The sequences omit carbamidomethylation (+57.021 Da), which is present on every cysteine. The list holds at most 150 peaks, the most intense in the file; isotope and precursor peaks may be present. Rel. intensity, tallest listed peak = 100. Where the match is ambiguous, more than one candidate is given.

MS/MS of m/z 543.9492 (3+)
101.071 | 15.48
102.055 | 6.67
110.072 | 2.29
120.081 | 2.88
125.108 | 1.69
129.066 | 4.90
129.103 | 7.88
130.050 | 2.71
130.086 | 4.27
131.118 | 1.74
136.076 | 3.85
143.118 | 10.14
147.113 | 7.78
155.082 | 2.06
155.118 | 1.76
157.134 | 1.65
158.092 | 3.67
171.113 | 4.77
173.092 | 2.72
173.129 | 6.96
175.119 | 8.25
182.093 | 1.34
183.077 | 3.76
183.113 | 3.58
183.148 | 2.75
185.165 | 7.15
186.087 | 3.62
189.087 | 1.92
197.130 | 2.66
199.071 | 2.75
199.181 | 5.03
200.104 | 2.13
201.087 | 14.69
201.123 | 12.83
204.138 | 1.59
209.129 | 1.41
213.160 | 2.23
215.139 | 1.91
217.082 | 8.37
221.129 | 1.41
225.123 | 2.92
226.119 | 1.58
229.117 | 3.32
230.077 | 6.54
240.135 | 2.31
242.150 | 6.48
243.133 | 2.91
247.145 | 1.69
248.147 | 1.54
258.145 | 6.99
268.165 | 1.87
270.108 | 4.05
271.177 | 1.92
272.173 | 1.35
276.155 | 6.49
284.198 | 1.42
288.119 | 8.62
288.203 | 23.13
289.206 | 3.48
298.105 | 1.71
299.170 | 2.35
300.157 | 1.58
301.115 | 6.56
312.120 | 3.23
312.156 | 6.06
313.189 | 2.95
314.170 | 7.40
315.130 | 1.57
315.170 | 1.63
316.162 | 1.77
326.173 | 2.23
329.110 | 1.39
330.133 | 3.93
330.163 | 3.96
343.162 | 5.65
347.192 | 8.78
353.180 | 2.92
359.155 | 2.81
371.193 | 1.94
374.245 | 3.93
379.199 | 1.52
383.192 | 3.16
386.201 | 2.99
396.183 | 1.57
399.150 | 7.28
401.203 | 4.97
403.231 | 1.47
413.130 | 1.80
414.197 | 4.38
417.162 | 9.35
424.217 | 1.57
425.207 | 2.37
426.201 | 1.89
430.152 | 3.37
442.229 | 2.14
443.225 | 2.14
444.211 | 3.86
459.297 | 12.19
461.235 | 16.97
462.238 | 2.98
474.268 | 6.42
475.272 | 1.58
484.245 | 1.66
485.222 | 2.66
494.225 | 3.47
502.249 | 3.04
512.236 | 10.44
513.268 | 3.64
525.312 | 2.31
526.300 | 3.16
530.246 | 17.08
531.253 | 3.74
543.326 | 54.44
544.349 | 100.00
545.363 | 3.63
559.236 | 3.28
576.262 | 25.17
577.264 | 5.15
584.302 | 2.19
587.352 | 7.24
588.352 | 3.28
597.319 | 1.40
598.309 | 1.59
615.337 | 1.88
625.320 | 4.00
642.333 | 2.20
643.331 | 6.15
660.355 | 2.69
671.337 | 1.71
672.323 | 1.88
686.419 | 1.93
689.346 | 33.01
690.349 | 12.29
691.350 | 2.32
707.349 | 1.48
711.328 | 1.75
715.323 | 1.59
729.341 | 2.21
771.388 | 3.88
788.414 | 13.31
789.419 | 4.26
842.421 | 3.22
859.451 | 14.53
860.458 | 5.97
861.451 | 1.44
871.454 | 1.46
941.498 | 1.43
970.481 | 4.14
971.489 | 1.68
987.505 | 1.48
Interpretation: LSEAELQAVIDNAEK
Estimated confidence: very strong, 99%
Mass error: +0.0 ppm
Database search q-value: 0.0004
Precursor neutral mass: 1628.826 Da
Order not shown by the fragments: L1-S2
Ions assigned:
- 689.346: y(6)
- 576.262: y(5)
- 530.246: b(5)
- 461.235: y(4)
- 101.071: imm. Q
- 201.087: int. EA
- 859.451: y(8)
- 788.414: y(7)
- 201.123: b(2)
- 690.349: y(6) M+1
- 512.236: b(5)-H2O
- 143.118: int. AV-CO
- 417.162: int. SEAE
- 347.192: y(3)
- 288.119: int. SEA
- 217.082: int. SE
- 129.103: y(1)-H2O
- 147.113: y(1)
- 314.170: int. AEL
- 185.165: int. VI-CO
- 258.145: y(2)-H2O
- 173.129: a(2)
- 102.055: imm. E
- 301.115: int. DNA
- 230.077: int. DN
- 276.155: y(2)
- 242.150: int. LQ
- 643.331: b(6)
- 312.156: b(3)-H2O
- 860.458: y(8) M+1
- 343.162: int. IDN
- 577.264: y(5) M+1
- 401.203: b(4)
- 171.113: int. AV
- 414.197: int. IDNA
- 130.086: y(1)-NH3
- 789.419: y(7) M+1
- 970.481: y(9)-NH3
- 270.108: int. SEA-H2O
- 625.320: b(6)-H2O
- 330.163: b(3)
- 771.388: b(7)
- 444.211: y(4)-NH3
- 183.077: int. EA-H2O
- 531.253: b(5) M+1
- 158.092: int. NA-CO
- 186.087: int. NA
- 183.113: b(2)-H2O
- 229.117: int. ID
- 559.236: y(5)-NH3
- 842.421: b(8)
- 383.192: b(4)-H2O
- 502.249: a(5)
- 386.201: y(7)-NH3++
- 462.238: y(4) M+1
- 313.189: int. LQA
- 225.123: int. EL-H2O
- 353.180: int. ELQ-H2O
- 243.133: int. EL
- 199.071: int. SE-H2O
- 173.092: int. EA-CO
- 299.170: int. QAV
- 691.350: y(6) M+2
- 213.160: int. VI
- 642.333: y(12)-NH3++
- 443.225: y(4)-H2O
- 442.229: int. AELQ
- 200.104: int. QA
- 371.193: int. ELQ
- 189.087: int. SE-CO
- 215.139: int. EL-CO
- 672.323: y(6)-NH3
- 615.337: a(6)
- 671.337: y(6)-H2O
- 971.489: y(9)-NH3 M+1
- 315.170: int. AEL M+1
- 315.130: int. NAE
- 987.505: y(9)
- 941.498: b(9)
- 284.198: int. AVI

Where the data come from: This one is from Methylomonas sp. The sample: strain: DH-1; material: cells; medium: nitrate mineral salts medium with 20% methane. Peptides were generated by digestion with trypsin. The peptide ions were fragmented by HCD; the mass spectrometer was Q Exactive Plus.